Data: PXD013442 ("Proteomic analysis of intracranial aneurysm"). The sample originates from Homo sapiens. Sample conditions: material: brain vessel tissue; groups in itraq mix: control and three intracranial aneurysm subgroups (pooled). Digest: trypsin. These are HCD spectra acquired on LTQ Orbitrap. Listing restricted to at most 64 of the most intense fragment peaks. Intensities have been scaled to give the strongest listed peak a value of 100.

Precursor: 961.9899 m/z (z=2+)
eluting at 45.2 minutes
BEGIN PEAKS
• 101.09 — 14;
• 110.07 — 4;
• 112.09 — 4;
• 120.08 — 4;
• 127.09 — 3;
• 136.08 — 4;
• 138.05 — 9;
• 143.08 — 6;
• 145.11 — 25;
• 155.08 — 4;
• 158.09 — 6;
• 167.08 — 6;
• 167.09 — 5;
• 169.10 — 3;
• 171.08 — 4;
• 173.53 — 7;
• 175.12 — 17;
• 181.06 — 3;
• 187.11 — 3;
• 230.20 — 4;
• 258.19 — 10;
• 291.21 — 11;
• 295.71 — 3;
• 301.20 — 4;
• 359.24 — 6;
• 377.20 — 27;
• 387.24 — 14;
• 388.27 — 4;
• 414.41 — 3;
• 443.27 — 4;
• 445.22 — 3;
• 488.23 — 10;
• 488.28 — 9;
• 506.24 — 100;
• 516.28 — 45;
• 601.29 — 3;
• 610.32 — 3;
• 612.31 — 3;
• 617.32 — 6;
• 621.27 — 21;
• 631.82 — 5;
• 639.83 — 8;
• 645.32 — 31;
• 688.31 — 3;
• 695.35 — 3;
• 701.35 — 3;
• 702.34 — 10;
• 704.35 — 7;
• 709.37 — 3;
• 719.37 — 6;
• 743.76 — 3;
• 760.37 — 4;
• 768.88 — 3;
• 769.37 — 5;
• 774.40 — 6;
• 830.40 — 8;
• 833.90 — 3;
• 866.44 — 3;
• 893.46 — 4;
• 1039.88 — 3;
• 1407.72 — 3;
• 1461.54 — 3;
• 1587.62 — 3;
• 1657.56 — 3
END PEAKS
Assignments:
  175.12 y1 +R
  377.20 y3 +MA
  506.24 y4 +E
  621.27 y5 +D
  893.46 y6 +K[+144.1021]
  639.83 y10^2
  704.35 y11^2 +E
  768.88 y12^2 +E
  258.19 b1 +[+144.1021]-L
  387.24 b2 +E
  516.28 b3 +E
  645.32 b4 +E
  702.34 b5 +G
  830.40 b6 +Q
  709.37 b10^2
  158.09 y1-NH3
  488.23 y4-H2O
  695.35 y11-H2O^2
  760.37 y12-NH3^2
  230.20 a1
  359.24 a2
  488.28 a3
  617.32 a4
  112.09 imm. R-NH3
  145.11 intact tag
  769.37 y12^2 isotope
Match: [+144.1021]-LEEEGQSLK[+144.1021]DEMAR
Match confidence: almost certain
Monoisotopic mass: 1921.9659 Da; Precursor error: -0.3 ppm; Matched intensity: 70%; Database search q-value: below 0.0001; Taxon: Homo sapiens; Residues the ladder does not order: S7-L8, M12-A13